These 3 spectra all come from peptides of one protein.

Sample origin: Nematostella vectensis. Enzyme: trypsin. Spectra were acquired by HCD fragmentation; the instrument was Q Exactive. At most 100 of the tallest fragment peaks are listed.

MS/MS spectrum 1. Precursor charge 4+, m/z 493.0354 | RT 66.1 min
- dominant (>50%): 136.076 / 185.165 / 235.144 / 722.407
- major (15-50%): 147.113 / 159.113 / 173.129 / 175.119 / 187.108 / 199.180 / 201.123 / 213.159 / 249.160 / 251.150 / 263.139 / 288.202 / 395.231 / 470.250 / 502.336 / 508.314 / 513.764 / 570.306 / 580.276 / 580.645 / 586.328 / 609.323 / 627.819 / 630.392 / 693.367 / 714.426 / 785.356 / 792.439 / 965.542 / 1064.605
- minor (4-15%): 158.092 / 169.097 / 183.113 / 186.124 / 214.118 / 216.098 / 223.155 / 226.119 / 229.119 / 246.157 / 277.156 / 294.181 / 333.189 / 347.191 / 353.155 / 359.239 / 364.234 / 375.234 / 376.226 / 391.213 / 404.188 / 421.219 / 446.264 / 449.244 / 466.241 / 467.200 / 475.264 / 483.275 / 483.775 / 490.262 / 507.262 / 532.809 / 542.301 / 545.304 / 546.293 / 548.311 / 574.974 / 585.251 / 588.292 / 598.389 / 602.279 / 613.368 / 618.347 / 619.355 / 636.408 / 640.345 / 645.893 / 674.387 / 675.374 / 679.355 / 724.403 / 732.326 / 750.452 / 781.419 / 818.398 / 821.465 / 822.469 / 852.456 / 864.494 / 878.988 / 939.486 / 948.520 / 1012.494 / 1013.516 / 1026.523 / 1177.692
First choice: IVNSQHLIVTNNKLTFK
Match probability: 0.99
Annotation: 185.165 = a2 | 722.407 = b13-H2O^2+ | 147.113 = y1 | 965.542 = y8 | 213.159 = b2 | 508.314 = y4 | 714.426 = y12^2+ | 586.328 = y15^3+ | 1064.605 = y9 | 395.231 = y3 | 792.439 = b7 | 294.181 = y2 | 548.311 = y14^3+ | 619.355 = y16^3+ | 750.452 = y6 | 467.200 = internal NSQH | 466.241 = internal SQHL | 277.156 = y2-NH3 | 864.494 = y7 | 878.988 = y15^2+ | 532.809 = y9^2+ | 679.355 = b6 | 364.234 = internal HLI | 1177.692 = y10 | 645.893 = y11^2+ | 483.775 = y8^2+ 13C | 483.275 = y8^2+ | 636.408 = y5 | 948.520 = y8-NH3 | 542.301 = b5 | 353.155 = internal SQH

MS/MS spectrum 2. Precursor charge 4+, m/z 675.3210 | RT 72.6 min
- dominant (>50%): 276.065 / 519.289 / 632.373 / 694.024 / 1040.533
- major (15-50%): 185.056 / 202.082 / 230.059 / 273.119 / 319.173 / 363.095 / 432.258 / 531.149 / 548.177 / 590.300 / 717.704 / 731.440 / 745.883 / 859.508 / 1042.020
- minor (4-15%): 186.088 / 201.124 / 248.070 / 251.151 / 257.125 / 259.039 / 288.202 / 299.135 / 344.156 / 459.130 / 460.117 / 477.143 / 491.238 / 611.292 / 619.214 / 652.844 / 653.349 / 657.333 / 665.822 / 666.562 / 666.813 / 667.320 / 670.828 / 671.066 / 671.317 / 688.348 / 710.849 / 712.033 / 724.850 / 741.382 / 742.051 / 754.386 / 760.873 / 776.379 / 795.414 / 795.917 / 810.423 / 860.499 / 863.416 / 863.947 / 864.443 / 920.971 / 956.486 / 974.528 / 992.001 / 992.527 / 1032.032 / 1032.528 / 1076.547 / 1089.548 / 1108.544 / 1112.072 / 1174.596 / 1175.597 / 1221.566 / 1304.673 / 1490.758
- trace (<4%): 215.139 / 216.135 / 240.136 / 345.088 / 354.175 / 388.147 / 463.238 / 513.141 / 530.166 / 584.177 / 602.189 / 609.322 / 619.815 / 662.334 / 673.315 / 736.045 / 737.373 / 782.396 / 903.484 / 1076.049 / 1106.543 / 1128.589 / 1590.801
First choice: C[Carbamidomethyl]DSNAAPAANHVWSKDDQVLSISGR
Match probability: 0.99
Annotation: 632.373 = y6 | 519.289 = y5 | 1040.533 = y19^2+ | 694.024 = y19^3+ | 276.065 = b2 | 273.119 = internal SNA | 363.095 = b3 | 731.440 = y7 | 745.883 = y13^2+ | 859.508 = y8 | 717.704 = y20^3+ | 202.082 = internal SN | 531.149 = b5-NH3 | 432.258 = y4 | 548.177 = b5 | 319.173 = y3 | 974.528 = y9 | 1089.548 = y10 | 491.238 = internal PAANH | 795.917 = y14^2+ 13C | 1490.758 = y13 | 653.349 = y12^2+ 13C | 248.070 = a2 | 477.143 = b4 | 795.414 = y14^2+ | 186.088 = internal NA | 1304.673 = y12 | 956.486 = y17^2+ | 920.971 = y16^2+ | 992.001 = y18^2+ | 652.844 = y12^2+ | 741.382 = y21^3+ | 671.317 = p-NH3^4+ 13C | 344.156 = internal SNAA | 460.117 = b4-NH3 | 459.130 = b4-H2O | 201.124 = internal LS | 257.125 = internal NAA | 619.214 = b6 | 671.066 = p-NH3^4+ | 863.947 = y15^2+ | 354.175 = internal NAAP | 602.189 = b6-NH3 | 216.135 = internal SK | 737.373 = y13-NH3^2+ | 530.166 = b5-H2O | 1076.049 = y20^2+ | 345.088 = b3-H2O | 240.136 = internal AAP | 388.147 = internal DSNA | 609.322 = y11^2+

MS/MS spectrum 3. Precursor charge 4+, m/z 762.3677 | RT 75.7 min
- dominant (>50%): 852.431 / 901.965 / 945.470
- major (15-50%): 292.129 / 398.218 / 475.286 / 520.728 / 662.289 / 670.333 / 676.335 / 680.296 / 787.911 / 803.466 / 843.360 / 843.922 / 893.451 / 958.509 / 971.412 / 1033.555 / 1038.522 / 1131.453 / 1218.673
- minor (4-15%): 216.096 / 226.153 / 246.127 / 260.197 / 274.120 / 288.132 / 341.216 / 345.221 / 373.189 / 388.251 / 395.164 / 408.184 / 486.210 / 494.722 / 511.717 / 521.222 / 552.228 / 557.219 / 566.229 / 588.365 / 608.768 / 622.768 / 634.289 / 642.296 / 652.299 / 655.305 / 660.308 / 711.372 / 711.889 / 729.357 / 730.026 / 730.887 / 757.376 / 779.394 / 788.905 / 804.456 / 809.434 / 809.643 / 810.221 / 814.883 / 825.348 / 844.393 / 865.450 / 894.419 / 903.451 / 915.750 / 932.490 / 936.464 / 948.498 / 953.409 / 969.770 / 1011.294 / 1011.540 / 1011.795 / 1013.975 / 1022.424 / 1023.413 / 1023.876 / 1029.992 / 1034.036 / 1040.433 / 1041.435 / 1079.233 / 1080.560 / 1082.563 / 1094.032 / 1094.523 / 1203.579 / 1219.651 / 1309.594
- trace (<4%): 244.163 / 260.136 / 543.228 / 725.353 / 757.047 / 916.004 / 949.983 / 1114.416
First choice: EQHEGVYQC[Carbamidomethyl]IVENNQGKTESQLSQLK
Match probability: 0.99
Annotation: 901.965 = y16^2+ | 852.431 = y15^2+ | 680.296 = b6 | 958.509 = y17^2+ | 1038.522 = y18^2+ | 662.289 = b6-H2O | 843.360 = b7 | 843.922 = y15-NH3^2+ | 787.911 = y14^2+ | 971.412 = b8 | 1033.555 = y9 | 475.286 = y4 | 292.129 = internal YQ | 803.466 = y7 | 1131.453 = b9 | 893.451 = y16-NH3^2+ | 1218.673 = y11 | 825.348 = b7-H2O | 779.394 = y14-NH3^2+ | 730.887 = y13^2+ | 246.127 = internal C[Carbamidomethyl]I-CO | 557.219 = b9-H2O^2+ | 260.197 = y2 | 566.229 = b9^2+ | 953.409 = b8-H2O | 588.365 = y5 | 1029.992 = y18-NH3^2+ | 486.210 = b8^2+ | 932.490 = y8 | 216.096 = internal SQ | 395.164 = b3 | 1094.032 = y19-NH3^2+ | 388.251 = y3 | 622.768 = b10^2+ | 373.189 = internal C[Carbamidomethyl]IV | 274.120 = internal C[Carbamidomethyl]I | 949.983 = y17-NH3^2+ | 1114.416 = b9-NH3

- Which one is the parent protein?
  Neuroglian (NEMVEDRAFT_v1g240518, A7RT95).

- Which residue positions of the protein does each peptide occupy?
  EQHEGVYQCIVENNQGKTESQLSQLK (383-408), IVNSQHLIVTNNKLTFK (454-470), CDSNAAPAANHVWSKDDQVLSISGR (525-549).

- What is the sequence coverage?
  5% coverage, from 68 of 1349 residues.